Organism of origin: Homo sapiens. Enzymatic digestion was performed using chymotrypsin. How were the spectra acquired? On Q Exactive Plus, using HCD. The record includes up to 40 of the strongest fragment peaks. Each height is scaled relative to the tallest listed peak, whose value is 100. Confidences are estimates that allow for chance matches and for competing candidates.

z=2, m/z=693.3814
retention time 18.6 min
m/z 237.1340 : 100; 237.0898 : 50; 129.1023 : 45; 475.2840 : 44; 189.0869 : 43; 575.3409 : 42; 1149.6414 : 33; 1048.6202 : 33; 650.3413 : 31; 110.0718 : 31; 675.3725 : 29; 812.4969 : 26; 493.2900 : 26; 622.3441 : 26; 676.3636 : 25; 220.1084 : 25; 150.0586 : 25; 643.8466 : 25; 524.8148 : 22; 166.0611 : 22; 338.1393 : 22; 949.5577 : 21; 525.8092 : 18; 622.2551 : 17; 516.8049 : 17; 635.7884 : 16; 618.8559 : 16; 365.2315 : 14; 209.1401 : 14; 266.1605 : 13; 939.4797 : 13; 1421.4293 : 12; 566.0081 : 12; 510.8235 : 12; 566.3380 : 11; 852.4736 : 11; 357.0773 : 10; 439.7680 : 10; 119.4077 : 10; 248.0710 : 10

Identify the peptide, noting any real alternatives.
1. VHKQSKAVAVTSM	99%

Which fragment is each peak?
110.0718: imm H | 150.0586: y1 | 189.0869: int TS | 209.1401: a2 | 237.0898: y2 | 237.1340: b2 | 266.1605: int HK | 338.1393: y3 | 365.2315: b3 | 439.7680: b8^2+ | 475.2840: b9^2+ | 493.2900: b4 | 524.8148: b10^2+ | 566.3380: b11-H2O^2+ | 575.3409: b11^2+ | 618.8559: b12^2+ | 643.8466: y12^2+ | 949.5577: b9 | 1048.6202: b10 | 1149.6414: y11

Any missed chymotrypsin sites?
Zero.